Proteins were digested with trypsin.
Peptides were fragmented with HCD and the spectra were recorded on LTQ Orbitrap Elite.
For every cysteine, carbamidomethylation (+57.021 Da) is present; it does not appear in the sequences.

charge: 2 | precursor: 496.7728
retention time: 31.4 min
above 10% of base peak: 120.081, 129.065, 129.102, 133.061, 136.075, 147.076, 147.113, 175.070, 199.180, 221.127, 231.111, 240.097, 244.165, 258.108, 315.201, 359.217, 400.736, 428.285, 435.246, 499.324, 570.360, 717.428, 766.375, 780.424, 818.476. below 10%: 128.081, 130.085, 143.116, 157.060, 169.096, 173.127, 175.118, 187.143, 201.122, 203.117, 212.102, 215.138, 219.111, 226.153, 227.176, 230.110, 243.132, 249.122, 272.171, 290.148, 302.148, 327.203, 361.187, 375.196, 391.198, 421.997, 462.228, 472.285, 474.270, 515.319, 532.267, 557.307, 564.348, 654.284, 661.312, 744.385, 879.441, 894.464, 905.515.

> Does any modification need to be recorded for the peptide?
Modifications to report: none.

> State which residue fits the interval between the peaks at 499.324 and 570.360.
The peaks are 71.036 apart, matching alanine (A) with residue mass 71.037.

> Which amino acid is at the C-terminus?
K (lysine).

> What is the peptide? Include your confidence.
SSTFAAIAPK, 99%

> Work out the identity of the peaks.
y(1) (147.113); y(2) (244.165); y(3) (315.201); y(4) (428.285); y(5) (499.324); y(6) (570.360); y(7) (717.428); y(7)++ (359.217); y(8) (818.476); y(9) (905.515); b(2) (175.070); y(1)-H2O (129.102); y(1)-NH3 (130.085); y(2)-H2O (226.153); y(8)-H2O++ (400.736); b(2)-H2O (157.060); b(3)-H2O (258.108); a(2) (147.076); internal AP (169.096); internal FA (219.111); internal TF-CO (221.127); internal TF-H2O (231.111); internal TF (249.122); internal FAA (290.148); internal AAIA (327.203); internal TFAA (391.198); Imm-F (120.081)

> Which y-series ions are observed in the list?
y1, y2, y3, y4, y5, y6, y7, y8 and y9.

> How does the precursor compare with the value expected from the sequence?
From the calculated m/z, 496.7742, an error of -2.8 ppm follows.